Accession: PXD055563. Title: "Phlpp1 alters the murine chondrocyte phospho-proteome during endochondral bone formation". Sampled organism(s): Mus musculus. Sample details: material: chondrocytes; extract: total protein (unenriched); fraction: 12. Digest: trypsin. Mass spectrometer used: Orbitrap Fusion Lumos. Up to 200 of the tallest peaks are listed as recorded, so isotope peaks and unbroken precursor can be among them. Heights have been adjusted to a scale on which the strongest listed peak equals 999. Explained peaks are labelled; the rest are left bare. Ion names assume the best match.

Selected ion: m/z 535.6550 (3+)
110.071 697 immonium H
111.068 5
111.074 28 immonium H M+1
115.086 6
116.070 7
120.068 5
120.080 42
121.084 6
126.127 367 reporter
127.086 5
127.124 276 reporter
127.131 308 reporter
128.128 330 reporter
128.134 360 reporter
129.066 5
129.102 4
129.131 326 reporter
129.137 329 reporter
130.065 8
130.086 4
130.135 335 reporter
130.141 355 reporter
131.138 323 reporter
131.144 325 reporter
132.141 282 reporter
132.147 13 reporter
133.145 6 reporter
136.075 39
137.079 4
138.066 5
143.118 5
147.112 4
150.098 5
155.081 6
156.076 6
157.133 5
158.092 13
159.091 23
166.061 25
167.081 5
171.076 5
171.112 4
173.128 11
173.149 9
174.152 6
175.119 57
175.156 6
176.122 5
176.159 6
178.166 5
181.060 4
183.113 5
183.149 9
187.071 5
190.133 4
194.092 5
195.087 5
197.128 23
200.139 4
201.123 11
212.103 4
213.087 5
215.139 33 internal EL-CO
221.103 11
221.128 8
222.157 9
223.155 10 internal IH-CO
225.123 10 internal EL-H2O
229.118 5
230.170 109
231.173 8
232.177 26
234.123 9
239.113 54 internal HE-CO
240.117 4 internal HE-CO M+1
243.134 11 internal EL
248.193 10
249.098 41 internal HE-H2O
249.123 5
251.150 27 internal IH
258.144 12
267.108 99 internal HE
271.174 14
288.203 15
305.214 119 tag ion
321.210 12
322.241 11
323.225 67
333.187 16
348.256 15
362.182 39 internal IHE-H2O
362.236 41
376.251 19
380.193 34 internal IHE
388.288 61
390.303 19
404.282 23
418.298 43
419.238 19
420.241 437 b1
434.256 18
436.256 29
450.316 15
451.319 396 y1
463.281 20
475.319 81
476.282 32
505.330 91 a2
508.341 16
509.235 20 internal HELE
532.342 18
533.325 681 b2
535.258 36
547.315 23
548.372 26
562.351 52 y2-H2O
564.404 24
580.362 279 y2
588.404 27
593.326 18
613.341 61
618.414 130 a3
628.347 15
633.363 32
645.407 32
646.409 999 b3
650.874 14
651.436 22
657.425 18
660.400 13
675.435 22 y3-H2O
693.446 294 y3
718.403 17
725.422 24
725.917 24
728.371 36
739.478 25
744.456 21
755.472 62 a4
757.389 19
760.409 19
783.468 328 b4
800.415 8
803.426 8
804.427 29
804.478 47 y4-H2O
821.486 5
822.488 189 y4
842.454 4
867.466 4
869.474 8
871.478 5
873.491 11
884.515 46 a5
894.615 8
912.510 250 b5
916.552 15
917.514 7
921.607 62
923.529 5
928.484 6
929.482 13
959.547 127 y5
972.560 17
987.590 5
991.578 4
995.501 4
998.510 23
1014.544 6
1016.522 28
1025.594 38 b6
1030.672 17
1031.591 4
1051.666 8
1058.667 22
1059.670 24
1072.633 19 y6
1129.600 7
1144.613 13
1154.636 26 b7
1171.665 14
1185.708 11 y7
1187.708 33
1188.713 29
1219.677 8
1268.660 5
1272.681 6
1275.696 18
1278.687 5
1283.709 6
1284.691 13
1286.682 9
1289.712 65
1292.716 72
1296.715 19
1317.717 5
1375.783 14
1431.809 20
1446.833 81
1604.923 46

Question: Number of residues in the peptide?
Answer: The peptide has 8 residues.

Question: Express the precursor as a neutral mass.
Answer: Subtract 1.00728 from the m/z and multiply the result by 3: 1603.943 Da.

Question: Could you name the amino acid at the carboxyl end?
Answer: The residue is lysine (K).

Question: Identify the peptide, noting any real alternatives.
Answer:
- [TMTpro]-DIIHELEK[TMTpro], probability 0.99

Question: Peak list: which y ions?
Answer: y1, y2, y3, y4, y5, y6 and y7.